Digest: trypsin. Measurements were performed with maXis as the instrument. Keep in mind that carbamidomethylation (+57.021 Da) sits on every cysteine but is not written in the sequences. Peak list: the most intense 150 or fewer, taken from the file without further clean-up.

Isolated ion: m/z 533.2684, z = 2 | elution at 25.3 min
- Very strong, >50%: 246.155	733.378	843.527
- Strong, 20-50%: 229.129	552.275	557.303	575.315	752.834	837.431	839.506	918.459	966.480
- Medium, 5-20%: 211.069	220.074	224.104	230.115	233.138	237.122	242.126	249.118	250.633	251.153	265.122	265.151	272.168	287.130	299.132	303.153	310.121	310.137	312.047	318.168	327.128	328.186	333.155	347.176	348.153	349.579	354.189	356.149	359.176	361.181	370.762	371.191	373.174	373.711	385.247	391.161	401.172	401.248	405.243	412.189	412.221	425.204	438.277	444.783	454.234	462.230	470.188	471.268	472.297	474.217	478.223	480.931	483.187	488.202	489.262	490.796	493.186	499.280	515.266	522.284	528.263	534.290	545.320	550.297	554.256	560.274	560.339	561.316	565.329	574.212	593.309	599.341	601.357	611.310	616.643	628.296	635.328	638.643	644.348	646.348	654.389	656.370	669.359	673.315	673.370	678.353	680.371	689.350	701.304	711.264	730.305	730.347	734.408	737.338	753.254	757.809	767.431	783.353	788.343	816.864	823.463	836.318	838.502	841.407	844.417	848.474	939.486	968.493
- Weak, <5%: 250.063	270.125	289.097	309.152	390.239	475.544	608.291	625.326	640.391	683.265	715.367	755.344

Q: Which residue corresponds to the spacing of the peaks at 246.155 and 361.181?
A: They sit 115.026 apart, and that matches aspartate (D) (residue mass 115.027).

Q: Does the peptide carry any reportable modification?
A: No reportable modification.

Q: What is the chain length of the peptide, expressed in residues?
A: A total of 10 residues.

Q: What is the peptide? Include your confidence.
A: FGQSALTDAR
P(correct): 0.99

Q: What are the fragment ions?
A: 246.155 y2 +AR, 361.181 y3 +D, 462.230 y4 +T, 575.315 y5 +L, 646.348 y6 +A, 733.378 y7 +S, 918.459 y9 +GQ, 333.155 b3 +FGQ, 229.129 y2-NH3, 557.303 y5-H2O, 715.367 y7-H2O, 844.417 y8-NH3

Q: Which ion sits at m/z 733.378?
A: The peak at m/z 733.378 is y7: the last 7 residues (SALTDAR), charge 1+.

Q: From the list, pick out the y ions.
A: y2, y3, y4, y5, y6, y7 and y9.